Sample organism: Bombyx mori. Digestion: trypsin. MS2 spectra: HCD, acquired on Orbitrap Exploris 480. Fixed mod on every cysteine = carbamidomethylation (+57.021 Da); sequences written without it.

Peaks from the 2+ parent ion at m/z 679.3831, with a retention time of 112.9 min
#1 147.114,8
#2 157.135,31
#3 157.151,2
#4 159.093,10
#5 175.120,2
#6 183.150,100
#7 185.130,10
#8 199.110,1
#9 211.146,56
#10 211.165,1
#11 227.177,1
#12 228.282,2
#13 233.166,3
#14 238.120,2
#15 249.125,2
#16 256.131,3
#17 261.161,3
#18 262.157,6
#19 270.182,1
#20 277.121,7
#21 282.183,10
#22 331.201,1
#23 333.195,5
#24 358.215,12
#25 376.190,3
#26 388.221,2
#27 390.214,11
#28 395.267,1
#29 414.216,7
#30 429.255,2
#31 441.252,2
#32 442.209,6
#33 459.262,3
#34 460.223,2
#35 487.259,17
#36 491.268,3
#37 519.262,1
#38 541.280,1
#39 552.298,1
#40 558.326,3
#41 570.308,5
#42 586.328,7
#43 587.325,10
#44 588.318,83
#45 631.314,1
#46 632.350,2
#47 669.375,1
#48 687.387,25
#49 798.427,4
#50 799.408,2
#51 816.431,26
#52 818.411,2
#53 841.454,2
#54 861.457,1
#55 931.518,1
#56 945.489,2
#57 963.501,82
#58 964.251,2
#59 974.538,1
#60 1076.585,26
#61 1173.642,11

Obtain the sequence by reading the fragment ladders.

Charge 2+ and m/z 679.3831 put the neutral mass of the precursor at 1356.752 Da.

We read the y series from the C-terminus, starting from water plus a proton (19.018):
y1 147.114: +128.096 = K
y2 333.195: +186.081 = W
y3 390.214: +57.019 = G
y4 491.268: +101.054 = T
y5 588.318: +97.050 = P
y6 687.387: +99.069 = V
y7 816.431: +129.044 = E
y8 963.501: +147.070 = F
y9 1076.585: +113.084 = L/I
y10 1173.642: +97.057 = P
The last y ion falls 184.12 short of MH+, which corresponds to possibly A + L/I (order not shown)

The b ions, taken from the N-terminus, build up from a proton (1.007):
b2 185.130: +184.123 = possibly A + L/I (order not shown)
b3 282.183: +97.053 = P
b4 395.267: +113.084 = L/I

Putting the steps together: (184.123 Da)PLFEVPTGWK. This is not a full sequence. L = Leu or Ile.

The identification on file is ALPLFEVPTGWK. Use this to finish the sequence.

- AL: calculated 184.121, observed 184.123
Calculated mass 1356.744 Da; observed 1356.752 Da.

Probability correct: 99%
Fragment annotation: y1 at 147.114, y2 at 333.195, y3 at 390.214, y4 at 491.268, y5 at 588.318, y6 at 687.387, y7 at 816.431, y8 at 963.501, y9 at 1076.585, y10 at 1173.642, y10^2+ at 587.325, b2 at 185.130, b3 at 282.183, b4 at 395.267, y5-H2O at 570.308, y6-H2O at 669.375, y7-H2O at 798.427, y7-NH3 at 799.408, y8-H2O at 945.489, a2 at 157.135, int(LP-CO) at 183.150, int(PT) at 199.110, int(LP) at 211.146, int(LF-CO) at 233.166, int(PTG-H2O) at 238.120, int(FE-CO) at 249.125, int(PTG) at 256.131, int(LF) at 261.161, int(FE) at 277.121, int(PLF) at 358.215, int(FEV) at 376.190, int(PTGW) at 442.209, int(PLFE) at 487.259, int(PLFEV) at 586.328, W immonium at 159.093